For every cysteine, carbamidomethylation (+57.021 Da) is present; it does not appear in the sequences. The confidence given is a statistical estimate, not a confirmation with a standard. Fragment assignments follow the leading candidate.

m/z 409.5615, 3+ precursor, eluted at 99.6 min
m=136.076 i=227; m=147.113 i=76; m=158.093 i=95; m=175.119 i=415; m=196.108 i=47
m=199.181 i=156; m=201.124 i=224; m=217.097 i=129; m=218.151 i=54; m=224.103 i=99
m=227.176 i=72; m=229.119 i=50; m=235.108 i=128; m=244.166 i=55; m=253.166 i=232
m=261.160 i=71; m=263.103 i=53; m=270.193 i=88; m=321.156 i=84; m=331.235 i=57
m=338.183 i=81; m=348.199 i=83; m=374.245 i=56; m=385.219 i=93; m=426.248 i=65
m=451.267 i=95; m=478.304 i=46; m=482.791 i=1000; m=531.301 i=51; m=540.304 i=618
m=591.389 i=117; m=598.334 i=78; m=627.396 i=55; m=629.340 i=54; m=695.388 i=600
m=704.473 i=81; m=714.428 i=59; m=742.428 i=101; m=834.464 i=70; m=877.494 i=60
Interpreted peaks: 175.119 = y1+ +R | 338.183 = y2+ +Y | 451.267 = y3+ +L | 598.334 = y4+ +F | 695.388 = y5+ +P | 348.199 = y5++ | 426.248 = y6++ +R | 482.791 = y7++ +L | 540.304 = y8++ +D | 263.103 = b2+ +FD | 629.340 = b5+ +LRP | 158.093 = y1-NH3+ | 321.156 = y2-NH3+ | 834.464 = y6-NH3+ | 531.301 = y8-H2O++ | 235.108 = a2+ | 201.124 = int. DL-CO | 229.119 = int. DL | 261.160 = int. FL | 270.193 = int. LR | 385.219 = int. DLR | 136.076 = imm Y
Best match: FDLRPFLYR
Estimated confidence: 0.99
Could also be: none
Elemental formula: C60H87N15O13
Share of listed intensity explained: 74%
Precursor neutral mass: 1225.663 Da
Order not fixed by the main ion series: none
Looks chimeric with: ILLFLAK (2+, m/z 409.28): 147.113 = y1+ | 218.151 = y2+ | 227.176 = b2+ | 331.235 = y3+ | 478.304 = y4+ | 591.389 = y5+ | 704.473 = y6+

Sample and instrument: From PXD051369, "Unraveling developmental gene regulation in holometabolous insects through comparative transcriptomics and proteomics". Organism(s): Bombyx mori. Recorded for this sample: material: whole animal; time: egg, freshly laid (white); stage: egg. Enzyme used for proteolysis: trypsin. Note that the data were acquired on Orbitrap Exploris 480 with HCD fragmentation.